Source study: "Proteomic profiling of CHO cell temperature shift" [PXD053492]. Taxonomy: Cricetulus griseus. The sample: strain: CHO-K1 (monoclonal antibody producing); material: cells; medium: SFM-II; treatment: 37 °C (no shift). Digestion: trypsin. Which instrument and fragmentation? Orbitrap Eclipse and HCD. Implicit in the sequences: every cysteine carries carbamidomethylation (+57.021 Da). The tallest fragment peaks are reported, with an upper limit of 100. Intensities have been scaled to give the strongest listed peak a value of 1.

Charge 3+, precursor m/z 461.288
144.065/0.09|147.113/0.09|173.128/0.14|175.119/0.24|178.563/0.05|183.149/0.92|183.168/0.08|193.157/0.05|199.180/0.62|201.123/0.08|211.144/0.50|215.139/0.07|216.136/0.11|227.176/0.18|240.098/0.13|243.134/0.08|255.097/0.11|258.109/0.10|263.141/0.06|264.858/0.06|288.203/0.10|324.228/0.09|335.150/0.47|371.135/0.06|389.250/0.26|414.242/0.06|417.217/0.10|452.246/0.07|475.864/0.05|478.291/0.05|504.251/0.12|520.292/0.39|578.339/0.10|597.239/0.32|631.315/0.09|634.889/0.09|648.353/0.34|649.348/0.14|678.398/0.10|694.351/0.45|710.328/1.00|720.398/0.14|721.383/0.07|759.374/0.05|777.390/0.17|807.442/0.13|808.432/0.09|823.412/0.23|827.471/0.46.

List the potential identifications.
1. ILLSKPLLSGGAGR	99%

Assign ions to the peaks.
y1 175.119; a2 199.180; b2 227.176; int(PLL) 324.228; y9++ 414.242; y5 417.217; y10++ 478.291; y6 504.251; y12++ 578.339; y13++ 634.889; y9 827.471